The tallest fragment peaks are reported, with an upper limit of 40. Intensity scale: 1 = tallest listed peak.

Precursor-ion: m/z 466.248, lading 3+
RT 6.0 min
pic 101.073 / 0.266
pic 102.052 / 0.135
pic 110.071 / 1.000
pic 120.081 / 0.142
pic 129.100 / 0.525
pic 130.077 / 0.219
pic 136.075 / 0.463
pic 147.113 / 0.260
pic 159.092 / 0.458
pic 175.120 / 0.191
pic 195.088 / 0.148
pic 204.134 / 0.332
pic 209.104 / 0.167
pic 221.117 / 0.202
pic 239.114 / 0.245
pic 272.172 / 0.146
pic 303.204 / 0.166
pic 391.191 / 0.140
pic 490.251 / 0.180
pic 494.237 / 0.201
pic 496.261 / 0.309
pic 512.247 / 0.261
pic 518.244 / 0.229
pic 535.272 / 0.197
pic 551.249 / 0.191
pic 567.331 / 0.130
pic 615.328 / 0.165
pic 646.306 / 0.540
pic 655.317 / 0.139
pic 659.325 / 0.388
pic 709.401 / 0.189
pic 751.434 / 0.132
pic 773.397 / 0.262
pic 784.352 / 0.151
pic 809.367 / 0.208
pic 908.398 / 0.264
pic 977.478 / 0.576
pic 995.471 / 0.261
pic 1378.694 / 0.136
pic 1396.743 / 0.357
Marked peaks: 110.07 is immonium H, 646.31 is b6, 136.08 is immonium Y, 1396.74 is parent, 204.13 is y2, 995.47 is b9, 147.11 is y1, 518.24 is b5, 809.37 is b7, 490.25 is a5, 303.20 is y3, 195.09 is b2, 751.43 is y7
ID: HGVSHQYVSVVGK
Match confidence: 0.99
Mods: none
Formula: C62H97N19O18
Backbone bonds with an ion: 8 of 12

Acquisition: Digest: trypsin.